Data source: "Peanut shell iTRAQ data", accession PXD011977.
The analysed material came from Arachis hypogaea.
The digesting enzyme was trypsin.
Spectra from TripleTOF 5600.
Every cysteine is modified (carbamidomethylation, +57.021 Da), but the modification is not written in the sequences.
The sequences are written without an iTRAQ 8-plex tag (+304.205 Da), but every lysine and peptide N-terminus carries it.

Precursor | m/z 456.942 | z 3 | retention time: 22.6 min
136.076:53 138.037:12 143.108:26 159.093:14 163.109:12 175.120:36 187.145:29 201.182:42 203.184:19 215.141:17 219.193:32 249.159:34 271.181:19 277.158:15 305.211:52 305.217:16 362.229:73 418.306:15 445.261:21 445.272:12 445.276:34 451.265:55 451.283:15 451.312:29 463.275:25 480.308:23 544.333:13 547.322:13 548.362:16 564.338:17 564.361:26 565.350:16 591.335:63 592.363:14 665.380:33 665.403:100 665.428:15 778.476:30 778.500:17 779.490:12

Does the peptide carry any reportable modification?
The answer is no.

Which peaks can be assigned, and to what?
175.120 (y1 +R), 451.265 (y3 +YL), 564.361 (y4 +L), 665.403 (y5 +T), 778.476 (y6 +I), 362.229 (b1 +G), 463.275 (b2 +T), 591.335 (b3 +Q), 271.181 (y2-NH3), 547.322 (y4-NH3), 445.261 (y7-NH3++), 445.272 (b2-H2O), 136.076 (immonium Y), 305.211 (whole tag)

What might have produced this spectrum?
GTQITLYLR (confident)